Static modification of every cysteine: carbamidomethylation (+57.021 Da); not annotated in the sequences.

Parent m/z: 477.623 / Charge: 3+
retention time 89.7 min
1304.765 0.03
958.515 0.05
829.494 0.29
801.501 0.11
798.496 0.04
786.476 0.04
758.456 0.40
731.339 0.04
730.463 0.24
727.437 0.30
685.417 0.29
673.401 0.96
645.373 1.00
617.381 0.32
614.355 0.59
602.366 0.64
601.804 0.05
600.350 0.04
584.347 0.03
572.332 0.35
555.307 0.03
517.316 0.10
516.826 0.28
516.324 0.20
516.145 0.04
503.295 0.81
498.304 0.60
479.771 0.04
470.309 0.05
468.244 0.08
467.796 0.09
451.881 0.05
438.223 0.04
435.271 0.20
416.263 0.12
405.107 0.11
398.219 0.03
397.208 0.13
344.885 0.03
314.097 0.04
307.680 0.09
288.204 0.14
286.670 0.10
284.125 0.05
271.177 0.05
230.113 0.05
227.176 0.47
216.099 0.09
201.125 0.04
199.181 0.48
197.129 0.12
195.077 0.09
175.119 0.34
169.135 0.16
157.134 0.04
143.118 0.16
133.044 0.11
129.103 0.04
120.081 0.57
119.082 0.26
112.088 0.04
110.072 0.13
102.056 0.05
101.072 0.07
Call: RVLEFIAVSQLR
Assignment confidence: 99%
Molecular formula: C65H111N19O17
Calculated monoisotopic mass: 1429.8405 Da
Protein's organism: Mus musculus
Neutral mass: 1429.847 Da
Stretches of unproven order: R1-E4
Matched peaks: 101.072 -> imm Q, 102.056 -> imm E, 112.088 -> imm R-NH3, 120.081 -> imm F, 175.119 -> y1, 216.099 -> internal SQ, 271.177 -> y2-NH3, 288.204 -> y2, 416.263 -> y3, 470.309 -> a4, 498.304 -> b4, 503.295 -> y4, 572.332 -> b10(2+), 584.347 -> y5-H2O, 602.366 -> y5, 617.381 -> a5, 645.373 -> b5, 673.401 -> y6, 730.463 -> a6, 758.456 -> b6, 801.501 -> a7, 829.494 -> b7

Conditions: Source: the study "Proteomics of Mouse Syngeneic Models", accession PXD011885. Species sampled: Mus musculus. Sample details: strain: EL4; tumor type: T cell lymphoma; extract: membrane-enriched fraction. The proteins had been digested by trypsin. Data were collected with HCD fragmentation on Q Exactive.